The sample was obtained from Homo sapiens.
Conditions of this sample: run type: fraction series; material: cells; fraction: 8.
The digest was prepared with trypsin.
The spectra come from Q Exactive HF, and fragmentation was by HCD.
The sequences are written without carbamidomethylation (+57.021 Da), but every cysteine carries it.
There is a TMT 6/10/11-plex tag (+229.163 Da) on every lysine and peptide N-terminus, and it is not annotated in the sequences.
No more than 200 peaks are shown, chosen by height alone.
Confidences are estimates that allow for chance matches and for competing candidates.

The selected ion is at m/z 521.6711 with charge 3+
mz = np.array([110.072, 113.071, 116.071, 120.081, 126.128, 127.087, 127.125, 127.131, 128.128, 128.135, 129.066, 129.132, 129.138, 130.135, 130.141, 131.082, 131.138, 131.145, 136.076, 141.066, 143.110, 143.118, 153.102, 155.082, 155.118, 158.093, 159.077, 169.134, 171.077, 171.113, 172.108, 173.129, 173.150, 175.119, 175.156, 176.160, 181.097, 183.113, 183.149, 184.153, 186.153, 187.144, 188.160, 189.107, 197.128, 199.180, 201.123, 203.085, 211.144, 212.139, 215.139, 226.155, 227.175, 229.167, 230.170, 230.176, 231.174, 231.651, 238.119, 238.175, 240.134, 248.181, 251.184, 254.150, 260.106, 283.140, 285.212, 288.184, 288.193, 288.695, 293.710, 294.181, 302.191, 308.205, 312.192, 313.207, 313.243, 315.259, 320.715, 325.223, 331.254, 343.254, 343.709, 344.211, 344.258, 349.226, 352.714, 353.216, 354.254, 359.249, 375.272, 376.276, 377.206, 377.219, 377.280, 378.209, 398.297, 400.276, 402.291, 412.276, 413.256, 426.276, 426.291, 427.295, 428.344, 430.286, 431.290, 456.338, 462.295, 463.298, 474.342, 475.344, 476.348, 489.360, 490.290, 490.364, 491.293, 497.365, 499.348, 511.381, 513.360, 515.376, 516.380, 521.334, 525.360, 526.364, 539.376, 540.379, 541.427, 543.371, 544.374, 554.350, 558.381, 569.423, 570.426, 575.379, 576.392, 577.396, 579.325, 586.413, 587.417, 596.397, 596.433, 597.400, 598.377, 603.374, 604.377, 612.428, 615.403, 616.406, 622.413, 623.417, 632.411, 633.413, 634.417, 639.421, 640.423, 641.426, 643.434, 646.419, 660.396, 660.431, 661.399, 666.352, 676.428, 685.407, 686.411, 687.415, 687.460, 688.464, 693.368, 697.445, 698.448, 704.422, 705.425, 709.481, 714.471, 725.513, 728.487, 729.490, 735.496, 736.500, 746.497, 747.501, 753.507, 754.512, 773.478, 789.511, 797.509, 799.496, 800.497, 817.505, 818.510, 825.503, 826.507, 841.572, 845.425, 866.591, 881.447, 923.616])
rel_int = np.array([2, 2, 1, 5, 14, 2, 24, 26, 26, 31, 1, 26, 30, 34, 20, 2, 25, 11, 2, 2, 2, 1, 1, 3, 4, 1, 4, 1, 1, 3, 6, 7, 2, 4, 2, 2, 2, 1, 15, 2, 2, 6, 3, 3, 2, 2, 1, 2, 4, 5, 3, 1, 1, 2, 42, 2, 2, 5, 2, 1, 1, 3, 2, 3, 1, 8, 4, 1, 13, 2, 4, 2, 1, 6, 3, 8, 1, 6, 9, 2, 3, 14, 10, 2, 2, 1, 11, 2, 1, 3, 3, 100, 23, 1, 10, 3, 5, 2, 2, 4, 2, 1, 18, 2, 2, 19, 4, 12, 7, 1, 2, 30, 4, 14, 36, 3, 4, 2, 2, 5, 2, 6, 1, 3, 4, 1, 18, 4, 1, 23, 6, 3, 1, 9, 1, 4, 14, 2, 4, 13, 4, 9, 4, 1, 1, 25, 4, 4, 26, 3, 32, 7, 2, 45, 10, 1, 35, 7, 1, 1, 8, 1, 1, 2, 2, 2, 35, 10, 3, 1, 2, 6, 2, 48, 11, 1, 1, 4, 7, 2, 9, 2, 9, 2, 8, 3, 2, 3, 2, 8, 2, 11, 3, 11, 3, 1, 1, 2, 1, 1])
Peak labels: 126.128 [tag reporter]; 127.125 [tag reporter]; 127.131 [tag reporter]; 128.128 [tag reporter]; 128.135 [tag reporter]; 129.132 [tag reporter]; 129.138 [tag reporter]; 130.135 [tag reporter]; 130.141 [tag reporter]; 131.082 [int(GT-CO)]; 131.138 [tag reporter]; 131.145 [tag reporter]; 141.066 [int(GT-H2O)]; 143.118 [int(LG-CO)]; 159.077 [int(GT)]; 171.113 [int(LG)]; 173.129 [int(TV-CO)]; 183.113 [int(TV-H2O)]; 187.144 [int(IT-CO)]; 197.128 [int(IT-H2O)]; 199.180 [int(LI-CO)]; 201.123 [int(TV)]; 215.139 [int(IT)]; 227.175 [int(LI)]; 230.170 [tag ion]; 231.174 [tag ion M+1]; 238.175 [y2²⁺]; 308.205 [y4-H2O²⁺]; 359.249 [y1-NH3]; 376.276 [y1]; 377.206 [b1]; 377.280 [y1 M+1]; 378.209 [b1 M+1]; 426.291 [b2-CH4SO]; 427.295 [b2-CH4SO M+1]; 462.295 [a2]; 463.298 [a2 M+1]; 475.344 [y2]; 476.348 [y2 M+1]; 490.290 [b2]; 491.293 [b2 M+1]; 539.376 [b3-CH4SO]; 540.379 [b3-CH4SO M+1]; 558.381 [y3-H2O]; 575.379 [a3]; 576.392 [y3]; 577.396 [y3 M+1]; 603.374 [b3]; 604.377 [b3 M+1]; 615.403 [y4-H2O]; 616.406 [y4-H2O M+1]; 633.413 [y4]; 634.417 [y4 M+1]; 640.423 [b4-CH4SO]; 641.426 [b4-CH4SO M+1]; 676.428 [a4]; 686.411 [b4-H2O]; 687.415 [b4-H2O M+1]; 704.422 [b4]; 705.425 [b4 M+1]; 728.487 [y5-H2O]; 729.490 [y5-H2O M+1]; 746.497 [y5]; 747.501 [y5 M+1]; 753.507 [b5-CH4SO]; 754.512 [b5-CH4SO M+1]; 789.511 [a5]; 799.496 [b5-H2O]; 800.497 [b5-H2O M+1]; 817.505 [b5]; 818.510 [b5 M+1]; 841.572 [y6-H2O]; 866.591 [b6-CH4SO]; 923.616 [b7-CH4SO]
First choice: M[Oxidation]LITILGTVK
Confidence in the match: near certain, 99%
PTMs: oxidation on M1; Molecular formula: C66[13C]8H133N13[15N]2O18S; Calculated mass: 1561.9883 Da; Precursor mass error: +2.0 ppm; Intensity explained: 65%; Cleavages seen: 9 of 9; Protein match: Galectin-3 (LGALS3, P17931); Residues: 130-139